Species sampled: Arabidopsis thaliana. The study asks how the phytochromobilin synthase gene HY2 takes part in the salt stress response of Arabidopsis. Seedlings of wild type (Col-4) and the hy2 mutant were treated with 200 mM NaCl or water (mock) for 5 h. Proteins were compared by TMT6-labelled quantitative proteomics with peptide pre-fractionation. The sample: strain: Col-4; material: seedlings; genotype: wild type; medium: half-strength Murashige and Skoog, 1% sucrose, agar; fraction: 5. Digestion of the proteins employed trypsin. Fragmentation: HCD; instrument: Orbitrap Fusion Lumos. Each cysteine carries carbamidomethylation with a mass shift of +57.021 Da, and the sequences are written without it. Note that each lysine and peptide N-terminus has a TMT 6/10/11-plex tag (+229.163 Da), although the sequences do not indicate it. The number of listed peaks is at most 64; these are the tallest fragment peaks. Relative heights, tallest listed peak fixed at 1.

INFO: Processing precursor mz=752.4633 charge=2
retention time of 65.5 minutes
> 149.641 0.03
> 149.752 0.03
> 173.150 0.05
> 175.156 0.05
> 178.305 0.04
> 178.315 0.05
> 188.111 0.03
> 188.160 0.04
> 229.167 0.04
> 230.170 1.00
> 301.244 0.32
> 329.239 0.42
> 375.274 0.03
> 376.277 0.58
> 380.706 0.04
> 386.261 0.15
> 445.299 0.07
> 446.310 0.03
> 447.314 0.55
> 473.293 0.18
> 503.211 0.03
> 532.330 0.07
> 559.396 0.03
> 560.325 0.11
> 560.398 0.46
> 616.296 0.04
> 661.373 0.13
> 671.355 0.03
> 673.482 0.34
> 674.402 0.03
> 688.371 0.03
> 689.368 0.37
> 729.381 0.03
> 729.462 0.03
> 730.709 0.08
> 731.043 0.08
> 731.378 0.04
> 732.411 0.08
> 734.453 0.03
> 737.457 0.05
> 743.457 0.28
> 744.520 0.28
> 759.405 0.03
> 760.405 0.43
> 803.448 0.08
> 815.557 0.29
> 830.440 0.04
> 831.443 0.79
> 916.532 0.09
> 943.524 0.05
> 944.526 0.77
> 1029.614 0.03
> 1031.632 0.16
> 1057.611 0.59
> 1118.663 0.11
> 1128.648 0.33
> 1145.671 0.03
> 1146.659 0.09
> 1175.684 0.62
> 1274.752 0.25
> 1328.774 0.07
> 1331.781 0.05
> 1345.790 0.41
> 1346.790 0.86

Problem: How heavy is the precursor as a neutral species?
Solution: Take the m/z, subtract 1.00728, multiply what remains by 2, and you get 1502.912 Da.

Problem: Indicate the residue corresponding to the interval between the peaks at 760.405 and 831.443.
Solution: Observed difference: 71.038. Matching residue: alanine (A). Residue mass: 71.037.

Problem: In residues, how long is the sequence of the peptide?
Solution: The peptide is 11 residues long.

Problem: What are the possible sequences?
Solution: VGSSEAALLAK (99%)

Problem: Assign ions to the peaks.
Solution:
- 230.170: cleaved tag
- 301.244: a1
- 329.239: b1
- 376.277: y1
- 386.261: b2
- 445.299: a3
- 447.314: y2
- 473.293: b3
- 532.330: a4
- 560.325: b4
- 560.398: y3
- 661.373: a5
- 671.355: b5-18
- 673.482: y4
- 689.368: b5
- 732.411: a6
- 743.457: precursor-18^2
- 744.520: y5
- 760.405: b6
- 803.448: a7
- 815.557: y6
- 831.443: b7
- 916.532: a8
- 944.526: b8
- 1029.614: a9
- 1031.632: y8
- 1057.611: b9
- 1118.663: y9
- 1128.648: b10
- 1175.684: y10

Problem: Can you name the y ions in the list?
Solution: y1, y2, y3, y4, y5, y6, y8, y9 and y10.

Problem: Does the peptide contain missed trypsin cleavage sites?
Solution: None.

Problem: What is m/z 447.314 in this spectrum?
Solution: Assignment for m/z 447.314: y2, i.e. the last 2 residues (AK), charge 1+.

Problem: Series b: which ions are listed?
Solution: b1, b2, b3, b4, b5, b6, b7, b8, b9 and b10.